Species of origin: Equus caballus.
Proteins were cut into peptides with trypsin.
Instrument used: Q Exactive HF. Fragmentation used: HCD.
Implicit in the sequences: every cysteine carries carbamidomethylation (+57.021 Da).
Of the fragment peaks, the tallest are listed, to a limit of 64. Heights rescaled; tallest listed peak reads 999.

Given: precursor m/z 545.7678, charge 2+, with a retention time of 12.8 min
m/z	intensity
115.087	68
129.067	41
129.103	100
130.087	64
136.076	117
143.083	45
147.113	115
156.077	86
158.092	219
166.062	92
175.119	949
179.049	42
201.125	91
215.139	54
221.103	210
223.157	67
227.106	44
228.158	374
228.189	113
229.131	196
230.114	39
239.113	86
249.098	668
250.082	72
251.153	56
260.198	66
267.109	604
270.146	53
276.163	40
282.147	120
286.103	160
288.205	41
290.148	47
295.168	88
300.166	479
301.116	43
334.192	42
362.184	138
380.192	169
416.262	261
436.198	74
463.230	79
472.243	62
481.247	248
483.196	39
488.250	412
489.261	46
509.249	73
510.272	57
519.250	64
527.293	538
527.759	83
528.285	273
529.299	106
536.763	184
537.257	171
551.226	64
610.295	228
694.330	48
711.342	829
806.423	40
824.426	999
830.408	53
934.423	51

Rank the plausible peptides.
EHLTTNGYR (0.99)

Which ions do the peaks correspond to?
y1+ (175.119); y4+ (509.249); y5+ (610.295); y6+ (711.342); y7+ (824.426); b2+ (267.109); b3+ (380.192); y1-NH3+ (158.092); y7-H2O+ (806.423); y8-H2O++ (472.243); b2-H2O+ (249.098); b3-H2O+ (362.184); b4-H2O+ (463.230); a2+ (239.113); parent-H2O++ (536.763); parent-NH3++ (537.257); internal-LT (215.139); internal-HL-CO (223.157); internal-HL (251.153); immonium Y (136.076)

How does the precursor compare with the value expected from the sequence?
The calculated m/z is 545.7674, so the error is +0.7 ppm.